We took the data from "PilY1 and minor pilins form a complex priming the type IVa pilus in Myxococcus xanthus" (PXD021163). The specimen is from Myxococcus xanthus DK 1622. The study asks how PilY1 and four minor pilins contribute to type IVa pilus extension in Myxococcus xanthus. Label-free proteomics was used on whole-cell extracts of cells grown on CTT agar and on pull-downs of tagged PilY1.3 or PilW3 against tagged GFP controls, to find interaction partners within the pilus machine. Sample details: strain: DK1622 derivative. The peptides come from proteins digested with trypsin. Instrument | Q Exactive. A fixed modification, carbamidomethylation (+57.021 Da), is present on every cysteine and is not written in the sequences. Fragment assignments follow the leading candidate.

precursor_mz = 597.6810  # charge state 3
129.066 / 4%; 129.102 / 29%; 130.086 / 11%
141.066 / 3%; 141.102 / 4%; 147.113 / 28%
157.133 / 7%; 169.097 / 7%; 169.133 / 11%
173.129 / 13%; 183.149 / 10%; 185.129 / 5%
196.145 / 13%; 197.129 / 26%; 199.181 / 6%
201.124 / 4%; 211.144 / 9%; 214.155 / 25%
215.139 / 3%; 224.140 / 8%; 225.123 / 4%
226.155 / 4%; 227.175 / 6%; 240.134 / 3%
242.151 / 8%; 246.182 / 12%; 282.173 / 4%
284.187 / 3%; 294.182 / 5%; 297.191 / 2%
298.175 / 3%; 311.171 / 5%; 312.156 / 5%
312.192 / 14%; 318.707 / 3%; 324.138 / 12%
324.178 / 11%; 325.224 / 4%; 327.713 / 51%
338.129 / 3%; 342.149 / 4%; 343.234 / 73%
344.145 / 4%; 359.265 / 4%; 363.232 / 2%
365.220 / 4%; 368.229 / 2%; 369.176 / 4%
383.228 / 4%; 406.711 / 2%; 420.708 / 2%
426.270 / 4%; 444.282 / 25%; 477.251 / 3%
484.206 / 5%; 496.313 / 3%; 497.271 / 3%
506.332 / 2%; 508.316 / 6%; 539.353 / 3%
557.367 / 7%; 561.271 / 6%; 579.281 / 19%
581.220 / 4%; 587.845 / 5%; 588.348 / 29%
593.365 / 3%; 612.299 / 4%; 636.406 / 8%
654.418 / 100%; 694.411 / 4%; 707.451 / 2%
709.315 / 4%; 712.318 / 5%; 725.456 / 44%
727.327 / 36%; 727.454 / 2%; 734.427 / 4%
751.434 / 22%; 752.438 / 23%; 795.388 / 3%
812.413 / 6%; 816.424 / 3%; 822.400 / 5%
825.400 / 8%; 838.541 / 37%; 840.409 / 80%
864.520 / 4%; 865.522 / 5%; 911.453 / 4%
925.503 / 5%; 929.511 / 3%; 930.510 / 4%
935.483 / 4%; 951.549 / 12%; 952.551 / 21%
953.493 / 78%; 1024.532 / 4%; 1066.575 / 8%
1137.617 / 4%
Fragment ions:
654.418,y6
840.409,b8
953.493,b9
343.234,y3
327.713,y6(2+)
725.456,y7
838.541,y8
727.327,b7
129.102,y1-18
147.113,y1
197.129,PV internal
444.282,y4
312.192,PLT internal
246.182,y2
169.133,PV-28 internal
130.086,y1-17
183.149,PL-28 internal
211.144,PL internal
636.406,y6-18
1066.575,b10
557.367,y5
157.133,LA-28 internal
169.097,PA internal
199.181,LL-28 internal
812.413,a8
227.175,LL internal
508.316,PLTPV internal
294.182,PLT-18 internal
822.400,b8-18
484.206,PAAED internal
185.129,LA internal
925.503,a9
709.315,b7-18
369.176,PAAE internal
935.483,b9-18
325.224,y3-18
383.228,APLT internal
141.102,PA-28 internal
612.299,b6
1137.617,b11
226.155,b2
426.270,y4-18
344.145,DDL internal
497.271,b5
240.134,b5-18(2+)
318.707,y6-18(2+)
477.251,b9(2+)
215.139,LT internal
539.353,y5-18
298.175,TPV internal
707.451,y7-18
297.191,b3
420.708,b8(2+)
363.232,y7(2+)
368.229,b4
Potential peptides: {"KPAAEDDLLLAPLTPVK": "99%"}
Error: +1.2 ppm
Intensity explained: 71%
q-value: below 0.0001
Protein: PEGA domain-containing protein (MXAN_5738, Q1D0E8)
Residues: 65-81
Organism: Myxococcus xanthus
Neutral mass: 1790.021 Da
Residues whose order the peaks leave open: K1-P2
Probably co-isolated: QLSLGTSFLVK, charge 2, m/z 596.85; its peaks: b2 242.151, y3 359.265, y4 506.332, y5 593.365, y6 694.411, y7 751.434, y8 864.520, y9 951.549